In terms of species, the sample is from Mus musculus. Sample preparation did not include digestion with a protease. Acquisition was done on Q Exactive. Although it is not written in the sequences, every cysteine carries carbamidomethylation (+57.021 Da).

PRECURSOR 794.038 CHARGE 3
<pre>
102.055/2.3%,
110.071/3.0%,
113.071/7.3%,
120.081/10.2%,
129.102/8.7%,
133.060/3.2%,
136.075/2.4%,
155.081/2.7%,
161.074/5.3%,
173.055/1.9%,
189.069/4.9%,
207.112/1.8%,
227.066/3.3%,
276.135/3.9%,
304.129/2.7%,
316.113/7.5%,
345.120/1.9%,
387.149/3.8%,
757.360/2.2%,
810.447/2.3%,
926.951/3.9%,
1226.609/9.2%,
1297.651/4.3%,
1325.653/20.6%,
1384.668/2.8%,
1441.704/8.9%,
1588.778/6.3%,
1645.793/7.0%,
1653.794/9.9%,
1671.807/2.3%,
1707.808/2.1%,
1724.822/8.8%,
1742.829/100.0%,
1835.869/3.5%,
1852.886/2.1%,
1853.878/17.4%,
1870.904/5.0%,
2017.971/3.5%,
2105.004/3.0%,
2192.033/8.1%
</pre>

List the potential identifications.
GMSSFQPGFGSAGGSNTFSRTTKA
Probability: 99%

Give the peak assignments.
120.081 is immonium F; 155.081 is internal-PG; 161.074 is a2+; 189.069 is b2+; 276.135 is internal-FQ; 345.120 is b4-H2O+; 810.447 is y7+; 926.951 is y19-H2O++; 1226.609 is y12+; 1297.651 is y13+; 1441.704 is y15+; 1588.778 is y16+; 1645.793 is y17+; 1724.822 is y18-H2O+; 1852.886 is y19-H2O+; 1853.878 is y19-NH3+; 1870.904 is y19+; 2017.971 is y20+; 2105.004 is y21+; 2192.033 is y22+

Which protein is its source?
Keratin, type II cytoskeletal 8 (Krt8, P11679), residues 444 to 467.